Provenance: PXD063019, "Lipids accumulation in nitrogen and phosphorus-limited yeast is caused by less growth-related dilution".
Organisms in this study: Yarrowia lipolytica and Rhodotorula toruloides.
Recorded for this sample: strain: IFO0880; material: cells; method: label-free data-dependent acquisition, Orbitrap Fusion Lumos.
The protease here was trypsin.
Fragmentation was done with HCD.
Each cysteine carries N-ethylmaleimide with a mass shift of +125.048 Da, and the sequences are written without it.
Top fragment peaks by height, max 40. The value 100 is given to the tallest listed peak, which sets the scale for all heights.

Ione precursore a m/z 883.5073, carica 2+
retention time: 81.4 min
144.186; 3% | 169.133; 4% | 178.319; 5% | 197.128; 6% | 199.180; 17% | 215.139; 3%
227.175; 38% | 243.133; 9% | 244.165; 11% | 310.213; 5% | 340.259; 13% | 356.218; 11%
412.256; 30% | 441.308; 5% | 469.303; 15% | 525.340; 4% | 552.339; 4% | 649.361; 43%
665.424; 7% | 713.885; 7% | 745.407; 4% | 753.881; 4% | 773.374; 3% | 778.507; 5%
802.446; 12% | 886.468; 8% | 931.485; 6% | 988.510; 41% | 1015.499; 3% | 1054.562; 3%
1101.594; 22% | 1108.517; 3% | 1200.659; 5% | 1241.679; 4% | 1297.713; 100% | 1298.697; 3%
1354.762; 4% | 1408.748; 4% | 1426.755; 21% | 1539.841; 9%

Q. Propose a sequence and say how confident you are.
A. ILIEPVLGEGGYIPAPK (confidence 0.99)

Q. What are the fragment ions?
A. 169.133 PV-CO internal; 197.128 PV internal; 199.180 a2; 215.139 IE-CO internal; 227.175 b2; 243.133 IE internal; 244.165 y2; 310.213 PVL internal; 340.259 b3; 356.218 LIE internal; 412.256 y4; 441.308 a4; 469.303 b4; 525.340 y5; 649.361 y13++; 665.424 b6; 713.885 y14++; 778.507 b7; 802.446 y8; 931.485 y9; 988.510 y10; 1101.594 y11; 1200.659 y12; 1241.679 b12; 1297.713 y13; 1354.762 b13; 1408.748 y14-H2O; 1426.755 y14; 1539.841 y15

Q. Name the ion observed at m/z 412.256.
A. m/z 412.256 = y4; the last 4 residues (PAPK), charge 1+.

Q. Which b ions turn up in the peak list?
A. b2, b3, b4, b6, b7, b12 and b13.

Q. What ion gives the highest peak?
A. mz=1297.713; ion=y13; description=the last 13 residues (PVLGEGGYIPAPK), charge 1+

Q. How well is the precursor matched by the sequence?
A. Error in ppm: -1.4 (calculated m/z 883.5086).